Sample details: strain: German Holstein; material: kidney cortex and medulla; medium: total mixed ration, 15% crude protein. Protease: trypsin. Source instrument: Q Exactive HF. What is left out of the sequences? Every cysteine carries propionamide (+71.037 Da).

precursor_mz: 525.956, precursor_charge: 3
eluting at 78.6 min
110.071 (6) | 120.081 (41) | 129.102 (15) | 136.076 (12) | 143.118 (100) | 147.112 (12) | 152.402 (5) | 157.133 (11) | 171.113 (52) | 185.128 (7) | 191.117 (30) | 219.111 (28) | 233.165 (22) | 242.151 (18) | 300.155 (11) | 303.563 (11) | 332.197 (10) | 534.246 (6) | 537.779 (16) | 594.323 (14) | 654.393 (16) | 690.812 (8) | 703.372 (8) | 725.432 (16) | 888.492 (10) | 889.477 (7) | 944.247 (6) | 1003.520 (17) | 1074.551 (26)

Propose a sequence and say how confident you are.
GIAFLADYAHSLGLK, 99%

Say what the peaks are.
147.112,y1
654.393,y6
725.432,y7
888.492,y8
1003.520,y9
1074.551,y10
537.779,y10²⁺
594.323,y11²⁺
703.372,y13²⁺
171.113,b2
242.151,b3
129.102,y1-H2O
143.118,a2
157.133,int IA-CO
185.128,int IA
191.117,int AF-CO
219.111,int AF
300.155,int LAD
332.197,int IAF
110.071,Imm-H
120.081,Imm-F
136.076,Imm-Y

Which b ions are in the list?
b2 and b3.

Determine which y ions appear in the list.
y1, y6, y7, y8, y9, y10, y11 and y13.

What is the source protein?
Alpha-N-acetylgalactosaminidase (NAGA, Q58DH9), residues 101 to 115.